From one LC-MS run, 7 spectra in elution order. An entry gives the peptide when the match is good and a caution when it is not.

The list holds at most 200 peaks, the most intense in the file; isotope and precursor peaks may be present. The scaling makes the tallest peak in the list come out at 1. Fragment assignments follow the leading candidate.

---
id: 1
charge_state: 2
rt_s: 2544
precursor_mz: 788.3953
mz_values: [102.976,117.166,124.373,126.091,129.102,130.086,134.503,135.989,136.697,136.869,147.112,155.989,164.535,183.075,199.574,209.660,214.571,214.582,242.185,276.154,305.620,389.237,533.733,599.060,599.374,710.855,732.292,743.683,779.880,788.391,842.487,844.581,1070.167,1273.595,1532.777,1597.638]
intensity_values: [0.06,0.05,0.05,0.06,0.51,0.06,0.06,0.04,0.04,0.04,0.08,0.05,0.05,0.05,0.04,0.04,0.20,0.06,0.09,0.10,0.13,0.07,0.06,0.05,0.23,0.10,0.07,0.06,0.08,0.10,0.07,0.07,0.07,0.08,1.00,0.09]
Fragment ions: 147.112 [y_1], 276.154 [y_2], 389.237 [y_3], 599.374 [y_5], 242.185 [b_2], 129.102 [y_1-H2O], 130.086 [y_1-NH3], 126.091 [K(ac)-NH3 immonium]
First choice: LKEC[Carbamidomethyl]C[Carbamidomethyl]DK[Acetyl]PLLEK isolated at M+1
Confidence: 0.55
Other candidates: LK[Acetyl]EC[Carbamidomethyl]C[Carbamidomethyl]DKPLLEK isolated at M+1 (0.30)
These differ only in where the modification sits.
Protein match: Albumin (ALB, P02769)

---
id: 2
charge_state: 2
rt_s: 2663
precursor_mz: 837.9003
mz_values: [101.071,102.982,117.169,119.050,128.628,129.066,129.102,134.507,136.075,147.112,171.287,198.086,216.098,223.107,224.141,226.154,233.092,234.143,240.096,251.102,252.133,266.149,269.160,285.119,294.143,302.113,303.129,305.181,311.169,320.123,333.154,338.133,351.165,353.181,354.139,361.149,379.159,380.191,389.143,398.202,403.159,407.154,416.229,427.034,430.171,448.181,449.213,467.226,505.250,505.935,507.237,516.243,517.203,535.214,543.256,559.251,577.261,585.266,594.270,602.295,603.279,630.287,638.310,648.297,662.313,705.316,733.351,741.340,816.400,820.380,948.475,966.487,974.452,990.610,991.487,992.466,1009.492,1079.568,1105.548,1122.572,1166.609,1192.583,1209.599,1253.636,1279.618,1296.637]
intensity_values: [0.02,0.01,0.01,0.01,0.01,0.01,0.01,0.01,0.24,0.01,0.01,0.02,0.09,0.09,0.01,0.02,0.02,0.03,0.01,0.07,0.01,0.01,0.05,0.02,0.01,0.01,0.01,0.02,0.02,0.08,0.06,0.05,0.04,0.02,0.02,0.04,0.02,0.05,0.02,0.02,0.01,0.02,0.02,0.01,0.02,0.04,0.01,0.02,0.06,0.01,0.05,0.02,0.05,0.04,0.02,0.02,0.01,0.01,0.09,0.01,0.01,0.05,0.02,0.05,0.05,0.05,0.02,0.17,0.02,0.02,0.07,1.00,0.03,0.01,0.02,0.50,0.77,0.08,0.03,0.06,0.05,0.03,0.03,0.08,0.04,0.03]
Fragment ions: 147.112 [y_1], 234.143 [y_2], 305.181 [y_3], 507.237 [y_5], 594.270 [y_6], 741.340 [y_7], 1009.492 [y_9], 505.250 [y_9^2], 1122.572 [y_10], 1209.599 [y_11], 1296.637 [y_12], 129.066 [b_2], 216.098 [b_3], 379.159 [b_4], 129.102 [y_1-H2O], 991.487 [y_9-H2O], 992.466 [y_9-NH3], 1105.548 [y_10-NH3], 1192.583 [y_11-NH3], 1279.618 [y_12-NH3], 198.086 [b_3-H2O], 361.149 [b_4-H2O], 448.181 [b_5-H2O], 535.214 [b_6-H2O], 648.297 [b_7-H2O], 101.071 [a_2], 351.165 [a_4], 223.107 [internal-SY-CO], 233.092 [internal-SY-H2O], 251.102 [internal-SY], 269.160 [internal-PK[Carbamyl]], 320.123 [internal-SYS-H2O], 338.133 [internal-SYS], 416.229 [internal-PK[Carbamyl]F], 705.316 [internal-PK[Carbamyl]FSSD], 136.075 [Y immonium]
First choice: GASYSSIPK[Carbamyl]FSSDASK
Confidence: 0.90
Mods: carbamylation on K9; Chemical formula: C72H111N19O27; Error: -2.2 ppm; Matched intensity: 58%; Protein match: Filamin-C (Flnc, Q8VHX6)

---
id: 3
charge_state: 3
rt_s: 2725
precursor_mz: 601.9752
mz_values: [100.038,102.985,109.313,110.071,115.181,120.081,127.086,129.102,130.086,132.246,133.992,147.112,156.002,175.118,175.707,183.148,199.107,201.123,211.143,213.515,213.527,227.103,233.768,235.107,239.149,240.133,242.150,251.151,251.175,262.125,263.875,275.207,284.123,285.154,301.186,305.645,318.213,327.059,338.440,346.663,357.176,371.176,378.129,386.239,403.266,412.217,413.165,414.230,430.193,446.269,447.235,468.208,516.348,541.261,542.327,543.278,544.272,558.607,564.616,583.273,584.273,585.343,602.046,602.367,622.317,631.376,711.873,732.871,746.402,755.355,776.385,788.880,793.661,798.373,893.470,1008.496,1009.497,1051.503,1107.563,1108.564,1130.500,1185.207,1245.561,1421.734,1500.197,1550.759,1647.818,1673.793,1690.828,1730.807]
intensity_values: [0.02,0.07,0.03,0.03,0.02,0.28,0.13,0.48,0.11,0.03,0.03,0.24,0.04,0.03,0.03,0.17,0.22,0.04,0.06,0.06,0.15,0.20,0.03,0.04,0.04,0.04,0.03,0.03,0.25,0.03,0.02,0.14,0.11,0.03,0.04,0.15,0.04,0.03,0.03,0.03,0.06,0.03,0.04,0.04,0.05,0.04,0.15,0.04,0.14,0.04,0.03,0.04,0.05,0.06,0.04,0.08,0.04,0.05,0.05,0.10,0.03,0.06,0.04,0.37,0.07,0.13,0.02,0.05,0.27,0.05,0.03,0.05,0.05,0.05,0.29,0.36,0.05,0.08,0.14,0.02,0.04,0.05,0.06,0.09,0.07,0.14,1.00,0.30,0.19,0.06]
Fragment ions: 147.112 [y_1], 275.207 [y_2], 403.266 [y_3], 516.348 [y_4], 631.376 [y_5], 746.402 [y_6], 893.470 [y_7], 447.235 [y_7^2], 1008.496 [y_8], 1107.563 [y_9], 211.143 [b_2], 129.102 [y_1-H2O], 130.086 [y_1-NH3], 386.239 [y_3-NH3], 183.148 [a_2], 284.123 [internal-PEG], 357.176 [internal-GEK[Acetyl]], 378.129 [internal-DFD], 413.165 [internal-PEGE], 583.273 [internal-PEGEK[Acetyl]], 120.081 [F immonium], 584.273 [internal-PEGEK[Acetyl] M+1], 1009.497 [y_8 M+1], 1108.564 [y_9 M+1]
First choice: IPEGEK[Acetyl]VDFDDIQKK isolated at M+1
Confidence: 0.99
Mods: acetylation on K6; Chemical formula: C80H127N19O28; Matched intensity: 38%; Protein match: Troponin T, fast skeletal muscle (Tnnt3, Q9QZ47)

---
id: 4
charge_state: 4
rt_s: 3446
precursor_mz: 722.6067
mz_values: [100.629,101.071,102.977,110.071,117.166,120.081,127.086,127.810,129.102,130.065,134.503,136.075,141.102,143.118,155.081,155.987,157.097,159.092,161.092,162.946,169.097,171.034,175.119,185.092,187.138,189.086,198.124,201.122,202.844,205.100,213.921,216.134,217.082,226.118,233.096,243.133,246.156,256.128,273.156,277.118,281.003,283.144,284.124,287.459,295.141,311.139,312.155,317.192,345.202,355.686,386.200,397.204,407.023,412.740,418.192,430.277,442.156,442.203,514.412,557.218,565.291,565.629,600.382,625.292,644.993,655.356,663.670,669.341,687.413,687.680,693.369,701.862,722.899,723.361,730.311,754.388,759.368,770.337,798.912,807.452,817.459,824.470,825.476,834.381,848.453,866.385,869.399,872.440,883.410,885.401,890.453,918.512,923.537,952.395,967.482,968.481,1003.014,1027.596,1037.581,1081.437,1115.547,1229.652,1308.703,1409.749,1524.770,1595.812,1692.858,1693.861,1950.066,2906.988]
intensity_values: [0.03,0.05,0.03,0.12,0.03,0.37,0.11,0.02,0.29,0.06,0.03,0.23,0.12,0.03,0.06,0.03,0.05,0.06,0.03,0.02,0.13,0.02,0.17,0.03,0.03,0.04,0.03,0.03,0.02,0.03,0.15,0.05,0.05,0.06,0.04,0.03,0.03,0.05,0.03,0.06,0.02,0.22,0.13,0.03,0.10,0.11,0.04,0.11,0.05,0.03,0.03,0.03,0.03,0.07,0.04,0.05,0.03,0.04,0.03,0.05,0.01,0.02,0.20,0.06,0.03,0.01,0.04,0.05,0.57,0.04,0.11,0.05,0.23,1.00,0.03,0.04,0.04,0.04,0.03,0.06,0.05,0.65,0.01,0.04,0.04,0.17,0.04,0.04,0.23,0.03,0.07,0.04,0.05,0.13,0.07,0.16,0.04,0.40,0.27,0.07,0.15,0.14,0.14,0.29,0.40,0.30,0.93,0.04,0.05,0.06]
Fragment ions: 175.119 [y_1], 246.156 [y_2], 317.192 [y_3], 430.277 [y_4], 600.382 [y_6], 687.413 [y_7], 824.470 [y_8], 412.740 [y_8^2], 923.537 [y_9], 1037.581 [y_10], 1308.703 [y_13], 1409.749 [y_14], 1524.770 [y_15], 1595.812 [y_16], 1692.858 [y_17], 890.453 [y_18^2], 1003.014 [y_21^2], 311.139 [b_2], 442.203 [b_6^2], 807.452 [y_8-NH3], 283.144 [a_2], 127.086 [internal-PG-CO], 141.102 [internal-PA-CO], 155.081 [internal-PG], 157.097 [internal-SP-CO], 169.097 [internal-PA], 185.092 [internal-SP], 189.086 [internal-DT-CO], 217.082 [internal-DT], 226.118 [internal-PGA], 256.128 [internal-ASP], 284.124 [internal-PAD], 557.218 [internal-PADTGD], 110.071 [H immonium], 120.081 [F immonium], 136.075 [Y immonium], 143.118 [K(ac) immonium], 159.092 [W immonium], 825.476 [y_8 M+1], 1693.861 [y_17 M+1]
First choice: FYTK[Acetyl]WN[Deamidated]PGASPADTGDVNVHSGIIAAR
Confidence: 0.75
Other candidates: FYTK[Acetyl]WNPGASPADTGDVNVHSGIIAAR isolated at M+1 (0.15)
The extra dalton could be deamidation or an isotope peak.
Protein match: Glycogen debranching enzyme (Agl, F8VPN4)

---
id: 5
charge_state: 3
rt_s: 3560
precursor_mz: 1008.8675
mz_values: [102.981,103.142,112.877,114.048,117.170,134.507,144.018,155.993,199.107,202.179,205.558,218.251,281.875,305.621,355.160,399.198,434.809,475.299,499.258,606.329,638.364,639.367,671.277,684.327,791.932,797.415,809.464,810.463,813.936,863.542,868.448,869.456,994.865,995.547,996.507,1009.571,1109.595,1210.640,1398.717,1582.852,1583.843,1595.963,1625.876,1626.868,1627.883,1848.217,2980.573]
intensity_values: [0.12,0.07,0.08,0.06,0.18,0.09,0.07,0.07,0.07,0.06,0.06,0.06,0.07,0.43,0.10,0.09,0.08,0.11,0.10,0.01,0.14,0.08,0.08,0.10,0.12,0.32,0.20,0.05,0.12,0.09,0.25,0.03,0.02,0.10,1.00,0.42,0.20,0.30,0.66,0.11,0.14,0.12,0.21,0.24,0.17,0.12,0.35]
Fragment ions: 475.299 [y_4], 638.364 [y_5], 684.327 [b_6], 797.415 [b_7], 868.448 [b_8], 996.507 [b_9], 1109.595 [b_10], 1210.640 [b_11], 1398.717 [b_13], 199.107 [internal-TP], 639.367 [y_5 M+1], 869.456 [b_8 M+1]
First choice: DIRPSDIAQITSTPTSSMLTVK[Acetyl]YATRK isolated at M+2
Confidence: 0.90
Mods: acetylation on K22; Chemical formula: C130H220N36O44S; Matched intensity: 42%; Protein match: Titin (Ttn, A2ASS6)

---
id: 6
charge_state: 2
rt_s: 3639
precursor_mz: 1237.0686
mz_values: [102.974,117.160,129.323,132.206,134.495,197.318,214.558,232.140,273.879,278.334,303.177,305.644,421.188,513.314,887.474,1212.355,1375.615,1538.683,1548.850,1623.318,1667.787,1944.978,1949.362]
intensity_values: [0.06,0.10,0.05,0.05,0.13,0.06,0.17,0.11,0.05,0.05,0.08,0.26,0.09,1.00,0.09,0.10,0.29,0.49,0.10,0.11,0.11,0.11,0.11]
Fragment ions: 232.140 [y_2], 303.177 [y_3], 513.314 [y_5], 887.474 [y_8], 1375.615 [y_12], 1538.683 [y_13], 421.188 [internal-C[Carbamidomethyl]FL]
First choice: LETC[Carbamidomethyl]FLK[Acetyl]YDDEEC[Carbamidomethyl]TLPIAGR isolated at M+1
Confidence: 0.90
Mods: carbamidomethylation on C4, acetylation on K7 and carbamidomethylation on C13; Chemical formula: C107H166N26O37S2; Matched intensity: 57%; Protein match: Fibrillin-1 (Fbn1, Q61554)

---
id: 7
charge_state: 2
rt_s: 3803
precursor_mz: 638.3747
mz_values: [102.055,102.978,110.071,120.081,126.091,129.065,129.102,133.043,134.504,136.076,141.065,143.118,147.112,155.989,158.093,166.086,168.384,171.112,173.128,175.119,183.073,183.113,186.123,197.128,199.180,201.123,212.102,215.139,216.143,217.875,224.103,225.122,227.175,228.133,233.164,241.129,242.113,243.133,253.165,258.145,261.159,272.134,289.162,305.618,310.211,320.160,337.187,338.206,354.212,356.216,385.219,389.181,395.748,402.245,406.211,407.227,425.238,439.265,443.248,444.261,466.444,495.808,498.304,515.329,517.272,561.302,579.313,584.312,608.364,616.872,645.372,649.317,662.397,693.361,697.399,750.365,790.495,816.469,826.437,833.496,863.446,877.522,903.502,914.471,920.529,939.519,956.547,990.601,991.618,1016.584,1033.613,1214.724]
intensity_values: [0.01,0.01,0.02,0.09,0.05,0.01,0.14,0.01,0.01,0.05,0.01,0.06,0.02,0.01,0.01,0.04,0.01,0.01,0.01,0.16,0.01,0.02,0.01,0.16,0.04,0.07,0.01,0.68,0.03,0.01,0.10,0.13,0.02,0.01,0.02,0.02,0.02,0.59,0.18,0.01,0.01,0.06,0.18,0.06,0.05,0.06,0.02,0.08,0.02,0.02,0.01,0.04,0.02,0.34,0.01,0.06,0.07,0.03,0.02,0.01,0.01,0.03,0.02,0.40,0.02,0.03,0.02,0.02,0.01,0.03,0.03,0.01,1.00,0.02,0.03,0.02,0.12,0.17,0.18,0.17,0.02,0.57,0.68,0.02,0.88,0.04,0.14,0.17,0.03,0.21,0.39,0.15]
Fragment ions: 175.119 [y_1], 289.162 [y_2], 402.245 [y_3], 515.329 [y_4], 662.397 [y_5], 833.496 [y_6], 920.529 [y_7], 1033.613 [y_8], 243.133 [b_2], 356.216 [b_3], 443.248 [b_4], 158.093 [y_1-NH3], 272.134 [y_2-NH3], 385.219 [y_3-NH3], 498.304 [y_4-NH3], 645.372 [y_5-NH3], 816.469 [y_6-NH3], 903.502 [y_7-NH3], 1016.584 [y_8-NH3], 225.122 [b_2-H2O], 338.206 [b_3-H2O], 425.238 [b_4-H2O], 102.055 [a_1], 215.139 [a_2], 173.128 [internal-IS-CO], 183.113 [internal-IS-H2O], 199.180 [internal-LI-CO], 201.123 [internal-IS], 227.175 [internal-LI], 228.133 [internal-LN], 233.164 [internal-FL-CO], 261.159 [internal-FL], 406.211 [internal-SK[Carbamyl]F], 120.081 [F immonium], 216.143 [a_2 M+1]
First choice: ELISK[Carbamyl]FLLNR
Confidence: 0.90
Mods: carbamylation on K5; Chemical formula: C58H98N16O16; Error: +0.1 ppm; Matched intensity: 68%

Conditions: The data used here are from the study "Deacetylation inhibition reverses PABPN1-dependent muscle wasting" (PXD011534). The sample was taken from Mus musculus. The study asks how reduced PABPN1 levels cause muscle wasting by comparing proteome and acetylome of mouse muscles expressing shRNA against PABPN1 with control muscles. Acetylated peptides were enriched with anti-acetyl-lysine beads and analysed alongside total proteomes. Sample details: genotype: PABPN1 knockdown (shRNA); extract: acetyl-lysine peptide enrichment. Proteins were subjected to digestion with trypsin. Tandem mass spectra were obtained on Q Exactive.